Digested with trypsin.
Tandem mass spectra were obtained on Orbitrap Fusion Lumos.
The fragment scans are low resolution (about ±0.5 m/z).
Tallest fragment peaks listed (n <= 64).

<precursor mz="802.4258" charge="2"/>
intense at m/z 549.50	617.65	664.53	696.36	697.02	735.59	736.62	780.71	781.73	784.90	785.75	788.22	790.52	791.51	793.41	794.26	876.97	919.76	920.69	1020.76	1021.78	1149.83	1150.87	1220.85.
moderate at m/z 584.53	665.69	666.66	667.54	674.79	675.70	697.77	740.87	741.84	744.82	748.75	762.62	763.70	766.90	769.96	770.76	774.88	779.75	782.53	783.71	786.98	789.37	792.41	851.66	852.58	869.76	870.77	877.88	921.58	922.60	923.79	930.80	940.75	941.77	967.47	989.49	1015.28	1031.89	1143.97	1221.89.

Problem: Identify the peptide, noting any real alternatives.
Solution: VGVQAETIAADNLFR, probability 99%

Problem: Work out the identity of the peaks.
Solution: y4 at 549.50; b6 at 584.53; y5 at 664.53; b7-H2O at 667.54; y6 at 735.59; y6 iso1 at 736.62; parent-H2O++ at 793.41; b9-H2O at 851.66; b9-NH3 at 852.58; b9 at 869.76; b9 iso1 at 870.77; y8 at 919.76; b10-H2O at 922.60; b10 at 940.75; y9 at 1020.76; y9 iso1 at 1021.78; y10 at 1149.83; y10 iso1 at 1150.87; y11 at 1220.85; y11 iso1 at 1221.89

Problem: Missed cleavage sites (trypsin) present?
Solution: Zero.

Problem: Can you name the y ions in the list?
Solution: y4, y5, y6, y8, y9, y10 and y11.

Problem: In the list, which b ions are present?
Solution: b6, b9 and b10.

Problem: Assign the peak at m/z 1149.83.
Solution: m/z 1149.83 is assigned as y10, that is, the last 10 residues (ETIAADNLFR), charge 1+.